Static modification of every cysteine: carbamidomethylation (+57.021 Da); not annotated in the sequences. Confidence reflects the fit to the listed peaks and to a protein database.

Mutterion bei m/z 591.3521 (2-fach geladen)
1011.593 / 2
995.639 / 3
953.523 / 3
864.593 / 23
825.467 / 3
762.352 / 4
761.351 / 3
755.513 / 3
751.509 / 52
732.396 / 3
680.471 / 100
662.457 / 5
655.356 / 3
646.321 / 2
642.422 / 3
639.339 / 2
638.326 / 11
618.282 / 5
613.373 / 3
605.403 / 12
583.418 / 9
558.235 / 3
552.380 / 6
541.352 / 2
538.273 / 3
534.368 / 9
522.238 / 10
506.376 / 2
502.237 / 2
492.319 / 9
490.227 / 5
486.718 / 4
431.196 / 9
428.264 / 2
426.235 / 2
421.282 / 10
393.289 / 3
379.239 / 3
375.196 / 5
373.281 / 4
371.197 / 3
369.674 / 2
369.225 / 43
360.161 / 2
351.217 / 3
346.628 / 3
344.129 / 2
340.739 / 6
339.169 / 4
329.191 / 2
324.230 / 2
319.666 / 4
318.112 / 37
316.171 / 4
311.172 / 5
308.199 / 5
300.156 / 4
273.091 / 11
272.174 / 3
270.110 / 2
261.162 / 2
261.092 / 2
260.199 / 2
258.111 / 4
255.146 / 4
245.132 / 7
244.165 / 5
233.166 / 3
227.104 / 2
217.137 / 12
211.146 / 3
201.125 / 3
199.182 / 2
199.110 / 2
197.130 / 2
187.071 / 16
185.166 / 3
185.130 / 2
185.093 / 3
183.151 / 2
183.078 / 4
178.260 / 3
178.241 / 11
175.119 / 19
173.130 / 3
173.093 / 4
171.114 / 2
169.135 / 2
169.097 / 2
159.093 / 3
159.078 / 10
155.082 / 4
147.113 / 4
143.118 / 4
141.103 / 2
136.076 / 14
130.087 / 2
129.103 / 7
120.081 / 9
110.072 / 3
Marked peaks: 147.113 y(1); 260.199 y(2); 373.281 y(3); 583.418 y(5); 680.471 y(6); 340.739 y(6)²⁺; 751.509 y(7); 864.593 y(8); 995.639 y(9); 187.071 b(2); 318.112 b(3); 431.196 b(4); 502.237 b(5); 129.103 y(1)-H2O; 130.087 y(1)-NH3; 159.078 a(2); 141.103 int. AP-CO; 169.097 int. AP; 183.151 int. PL-CO; 185.130 int. LA; 211.146 int. PL; 217.137 int. ML-CO; 245.132 int. ML; 308.199 int. PPL; 316.171 int. AML; 324.230 int. PLL; 421.282 int. PPLL; 534.368 int. PPLLL
Matches:
* DAMLAPPLLLK, probability 99%
PTMs: none; Calculated mass: 1180.6890 Da; Matched intensity: 50%; Order not fixed by the main ion series: D1-A2, P7-L8

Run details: Sample organism: Moorella thermoacetica ATCC 39073. Recorded for this sample: strain: ATCC 39073. Proteolysis was carried out with trypsin. MS/MS on Orbitrap Fusion Lumos, fragmentation by HCD.